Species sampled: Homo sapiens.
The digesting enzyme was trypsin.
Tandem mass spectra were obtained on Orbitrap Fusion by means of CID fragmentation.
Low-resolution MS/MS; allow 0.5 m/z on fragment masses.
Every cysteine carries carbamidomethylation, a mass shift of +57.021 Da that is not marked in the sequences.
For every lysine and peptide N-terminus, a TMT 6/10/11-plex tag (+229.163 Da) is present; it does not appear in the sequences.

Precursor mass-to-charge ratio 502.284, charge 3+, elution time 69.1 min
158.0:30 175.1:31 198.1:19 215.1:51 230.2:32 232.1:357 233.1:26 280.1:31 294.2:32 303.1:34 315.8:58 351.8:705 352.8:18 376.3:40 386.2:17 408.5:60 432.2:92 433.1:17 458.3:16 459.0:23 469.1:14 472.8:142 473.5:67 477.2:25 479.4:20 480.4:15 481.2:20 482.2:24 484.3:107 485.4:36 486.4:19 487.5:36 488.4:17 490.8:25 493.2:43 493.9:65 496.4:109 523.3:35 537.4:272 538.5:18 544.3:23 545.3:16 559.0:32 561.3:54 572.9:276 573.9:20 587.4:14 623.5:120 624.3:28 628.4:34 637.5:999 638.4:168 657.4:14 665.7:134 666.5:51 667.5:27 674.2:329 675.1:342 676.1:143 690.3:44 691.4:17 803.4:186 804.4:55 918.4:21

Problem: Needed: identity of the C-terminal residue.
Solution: Residue: arginine (R).

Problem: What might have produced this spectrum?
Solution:
- KDLEEAEGR: 99%

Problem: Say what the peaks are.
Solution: y1 at 175.1, y2-NH3 at 215.1, y2 at 232.1, b1^2 at 294.2, b2^2 at 351.8, y4 at 432.2, y4 M+1 at 433.1, b4^2 at 472.8, precursor-H2O^3 at 496.4, b5^2 at 537.4, y5 at 561.3, b6^2 at 572.9, b1 at 587.4, b7^2 at 637.5, b8^2 at 665.7, y6 at 690.3, y6 M+1 at 691.4, y7 at 803.4, y7 M+1 at 804.4, y8 at 918.4

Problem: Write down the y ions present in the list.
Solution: y1, y2, y4, y5, y6, y7 and y8.

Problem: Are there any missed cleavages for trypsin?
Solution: 1 altogether: after K1.

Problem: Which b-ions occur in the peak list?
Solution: b1, b2, b4, b5, b6, b7 and b8.

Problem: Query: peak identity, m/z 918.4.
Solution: m/z 918.4, ion y8, the last 8 residues (DLEEAEGR), charge 1+.